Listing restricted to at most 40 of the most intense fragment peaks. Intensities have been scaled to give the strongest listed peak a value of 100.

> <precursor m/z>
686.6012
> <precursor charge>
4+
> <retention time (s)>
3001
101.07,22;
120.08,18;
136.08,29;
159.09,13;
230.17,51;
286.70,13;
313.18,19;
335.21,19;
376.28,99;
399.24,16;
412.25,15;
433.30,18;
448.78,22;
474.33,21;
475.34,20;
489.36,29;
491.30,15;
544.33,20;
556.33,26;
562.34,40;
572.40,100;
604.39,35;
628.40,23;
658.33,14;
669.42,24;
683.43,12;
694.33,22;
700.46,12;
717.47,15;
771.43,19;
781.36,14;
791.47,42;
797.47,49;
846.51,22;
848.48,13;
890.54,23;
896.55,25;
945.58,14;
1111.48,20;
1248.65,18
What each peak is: y1 +K[+229.1629] (376.28) | y2 +L (489.36) | y3 +D (604.39) | y4 +L (717.47) | y5 +E (846.51) | y6 +V (945.58) | b4 (694.33) | b5 +S (781.36) | b8 +SQD (1111.48) | Q immonium (101.07) | F immonium (120.08) | intact tag (230.17)
Peptide candidates:
1. [+229.1629]-DFSDSSQDPDFTQVVELDLK[+229.1629] - 90%
PTMs: a TMT 6/10/11-plex tag on the N-terminus and a TMT 6/10/11-plex tag on K20; Formula: C115[13C]8H189N25[15N]2O43; Calculated monoisotopic mass: 2742.3642 Da; Precursor error: +4.2 ppm; Bonds covered: 9 of 19; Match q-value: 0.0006; Order taken from the database: D1-D4, S6-D8, P9-V14

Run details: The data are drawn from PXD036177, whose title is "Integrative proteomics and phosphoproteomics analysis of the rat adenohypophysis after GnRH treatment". Species: Rattus norvegicus. Conditions of this sample: material: adenohypophysis; multiplexed conditions: negative control and GnRH (gonadorelin) treated. The protease used was trypsin. Data were collected with HCD fragmentation on Q Exactive HF.